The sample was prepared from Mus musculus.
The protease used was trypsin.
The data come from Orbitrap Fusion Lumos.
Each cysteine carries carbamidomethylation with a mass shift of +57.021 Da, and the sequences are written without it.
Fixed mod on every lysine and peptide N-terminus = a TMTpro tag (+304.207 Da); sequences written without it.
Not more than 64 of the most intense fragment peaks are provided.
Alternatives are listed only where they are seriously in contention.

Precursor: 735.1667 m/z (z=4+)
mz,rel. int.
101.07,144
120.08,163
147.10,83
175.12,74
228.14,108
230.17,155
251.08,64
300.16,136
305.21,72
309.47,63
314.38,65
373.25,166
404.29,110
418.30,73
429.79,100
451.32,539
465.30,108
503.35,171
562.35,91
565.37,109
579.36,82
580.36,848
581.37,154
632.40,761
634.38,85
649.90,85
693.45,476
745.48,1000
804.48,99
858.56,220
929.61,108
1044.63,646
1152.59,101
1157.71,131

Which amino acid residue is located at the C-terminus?
The residue is lysine (K).

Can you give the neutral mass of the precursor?
2936.638 Da, obtained as 4 × (m/z − 1.00728).

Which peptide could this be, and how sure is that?
VVELLADIVQNSSLEDSQIEK - 0.99

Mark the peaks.
y1 451.32 | y2 580.36 | y3 693.45 | b1 404.29 | b2 503.35 | b3 632.40 | b4 745.48 | b5 858.56 | b6 929.61 | b7 1044.63 | b8 1157.71 | y2-H2O 562.35 | y4-NH3 804.48 | internal VQ 228.14 | internal LAD 300.16 | imm. Q 101.07 | intact tag 305.21